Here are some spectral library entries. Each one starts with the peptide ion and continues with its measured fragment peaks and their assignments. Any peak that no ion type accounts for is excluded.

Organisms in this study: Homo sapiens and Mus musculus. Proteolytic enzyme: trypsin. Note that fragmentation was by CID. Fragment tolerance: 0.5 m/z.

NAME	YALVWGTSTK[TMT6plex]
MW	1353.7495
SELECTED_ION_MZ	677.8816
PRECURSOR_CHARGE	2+
m/z	intensidad	asignación
235.0	154	b2
348.3	230	b3
376.3	262	y1
419.2	186	a4
447.3	251	b4
477.3	220	y2
504.2	98	y7++
560.9	86	y8++
564.4	272	y3
633.4	401	b5
648.4	65	y4-NH3
665.4	165	y4
668.8	329	parent-H2O++
690.4	57	b6
722.4	786	y5
791.4	98	b7
860.5	48	b8-H2O
878.4	73	b8
890.5	49	y6-H2O
908.5	999	y6
1007.4	85	y7
Est. probability: 99%